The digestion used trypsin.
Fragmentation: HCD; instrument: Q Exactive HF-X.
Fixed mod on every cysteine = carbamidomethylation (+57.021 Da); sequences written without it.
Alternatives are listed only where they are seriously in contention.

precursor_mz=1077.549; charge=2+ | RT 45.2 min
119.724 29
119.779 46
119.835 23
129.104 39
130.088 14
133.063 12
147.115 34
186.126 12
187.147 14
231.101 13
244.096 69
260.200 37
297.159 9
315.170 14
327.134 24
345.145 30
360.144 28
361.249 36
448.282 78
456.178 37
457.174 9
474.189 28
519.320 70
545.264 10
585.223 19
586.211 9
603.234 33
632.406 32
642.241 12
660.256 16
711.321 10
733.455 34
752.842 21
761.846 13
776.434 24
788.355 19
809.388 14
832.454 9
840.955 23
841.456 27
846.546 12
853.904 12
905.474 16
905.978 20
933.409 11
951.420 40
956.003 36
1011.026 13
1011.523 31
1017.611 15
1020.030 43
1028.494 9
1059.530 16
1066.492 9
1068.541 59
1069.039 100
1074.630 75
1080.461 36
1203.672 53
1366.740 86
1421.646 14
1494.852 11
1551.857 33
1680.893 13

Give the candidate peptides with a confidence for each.
DQTEEGKYEGGNLTLASTLK [very strong]

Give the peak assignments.
147.115,y1 +K
260.200,y2 +L
361.249,y3 +T
448.282,y4 +S
519.320,y5 +A
632.406,y6 +L
733.455,y7 +T
846.546,y8 +L
1017.611,y10 +GN
1074.630,y11 +G
1203.672,y12 +E
1366.740,y13 +Y
1551.857,y15 +GK
776.434,y15^2+
1680.893,y16 +E
840.955,y16^2+
905.474,y17^2+ +E
956.003,y18^2+ +T
1020.030,y19^2+ +Q
244.096,b2 +DQ
345.145,b3 +T
474.189,b4 +E
603.234,b5 +E
660.256,b6 +G
788.355,b7 +K
951.420,b8 +Y
1080.461,b9 +E
1421.646,b13
711.321,b13^2+
761.846,b14^2+ +T
853.904,b16^2+ +LA
129.104,y1-18
130.088,y1-17
1011.026,y19-18^2+
1011.523,y19-17^2+
327.134,b3-18
456.178,b4-18
585.223,b5-18
586.211,b5-17
642.241,b6-18
933.409,b8-18
752.842,b14-18^2+
809.388,b15-18^2+
1068.541,prec-18^2+
1069.039,prec-17^2+
186.126,int. GK
231.101,int. TE
297.159,int. EGK-18
315.170,int. EGK
360.144,int. TEE
841.456,y16^2+ isotope
905.978,y17^2+ isotope

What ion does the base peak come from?
The ion prec-17^2+ accounts for m/z 1069.039: the whole peptide after loss of ammonia.